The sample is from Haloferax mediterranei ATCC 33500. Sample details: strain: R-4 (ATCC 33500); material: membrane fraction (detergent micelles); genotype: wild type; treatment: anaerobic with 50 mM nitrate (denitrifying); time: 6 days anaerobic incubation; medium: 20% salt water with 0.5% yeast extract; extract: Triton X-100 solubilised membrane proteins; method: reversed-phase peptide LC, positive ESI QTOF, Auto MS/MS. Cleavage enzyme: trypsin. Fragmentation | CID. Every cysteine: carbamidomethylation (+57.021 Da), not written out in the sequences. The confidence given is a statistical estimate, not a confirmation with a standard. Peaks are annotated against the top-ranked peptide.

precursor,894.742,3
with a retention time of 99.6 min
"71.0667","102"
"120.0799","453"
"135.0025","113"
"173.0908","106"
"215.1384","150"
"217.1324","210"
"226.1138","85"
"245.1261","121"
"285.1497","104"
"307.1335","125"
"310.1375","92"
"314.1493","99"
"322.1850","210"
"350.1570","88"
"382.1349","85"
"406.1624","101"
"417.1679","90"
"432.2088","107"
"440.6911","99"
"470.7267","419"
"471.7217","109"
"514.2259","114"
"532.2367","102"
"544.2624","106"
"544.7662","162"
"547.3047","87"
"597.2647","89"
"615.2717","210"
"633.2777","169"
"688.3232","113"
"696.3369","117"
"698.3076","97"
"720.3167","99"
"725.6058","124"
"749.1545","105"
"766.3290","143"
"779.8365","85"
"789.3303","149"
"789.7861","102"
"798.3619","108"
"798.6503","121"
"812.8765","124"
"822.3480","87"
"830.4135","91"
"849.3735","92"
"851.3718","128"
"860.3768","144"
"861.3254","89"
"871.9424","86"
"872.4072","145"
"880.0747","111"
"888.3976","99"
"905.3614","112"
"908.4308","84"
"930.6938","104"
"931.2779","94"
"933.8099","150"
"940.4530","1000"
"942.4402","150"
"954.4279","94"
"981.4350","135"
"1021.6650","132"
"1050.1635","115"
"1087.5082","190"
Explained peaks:
322.19 → y2+
696.34 → y6+
940.45 → y8+
470.73 → y8++
1087.51 → y9+
544.26 → y9++
908.43 → y16++
532.24 → b5+
633.28 → b6+
720.32 → b7+
981.44 → b9+
514.23 → b5-H2O+
615.27 → b6-H2O+
849.37 → b8-H2O+
173.09 → a2+
120.08 → imm F
Candidate: EAPSFTSFNPTEGETFPFGTSEFR (90%)
PTMs: none
Explained intensity: 40%
Order not shown by the fragments: E1-F5, P10-T15, P17-F18, G19-E22, F23-R24